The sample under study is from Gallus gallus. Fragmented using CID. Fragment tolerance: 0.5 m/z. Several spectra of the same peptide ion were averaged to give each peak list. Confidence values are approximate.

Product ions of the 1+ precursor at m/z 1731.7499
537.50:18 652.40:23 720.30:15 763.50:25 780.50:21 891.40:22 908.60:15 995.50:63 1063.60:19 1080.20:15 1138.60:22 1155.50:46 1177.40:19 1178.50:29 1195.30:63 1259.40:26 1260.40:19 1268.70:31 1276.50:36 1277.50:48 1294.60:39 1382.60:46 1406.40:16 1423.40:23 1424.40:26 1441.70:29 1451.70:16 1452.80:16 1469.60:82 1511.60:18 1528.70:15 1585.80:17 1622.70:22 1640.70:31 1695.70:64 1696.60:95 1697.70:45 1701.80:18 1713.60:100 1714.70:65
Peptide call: MMSNLC(+57.02)SQQDVFSGK
How sure: almost certain
Other possibilities: none
PTMs: carbamidomethylation on C6; Explained intensity: 62%; Organism: Gallus gallus
Fragment matches: 537.50 -> y5, 652.40 -> y6, 780.50 -> y7, 908.60 -> y8, 995.50 -> y9, 1155.50 -> y10, 1268.70 -> y11, 1382.60 -> y12, 1469.60 -> y13, 1080.20 -> b9, 1195.30 -> b10, 1294.60 -> b11, 1441.70 -> b12, 1528.70 -> b13, 1585.80 -> b14, 891.40 -> y8-NH3, 1138.60 -> y10-NH3, 1451.70 -> y13-H2O, 1177.40 -> b10-H2O, 1276.50 -> b11-H2O, 1277.50 -> b11-NH3, 1423.40 -> b12-H2O, 1713.60 -> precursor-H2O, 1424.40 -> b12-H2O 13C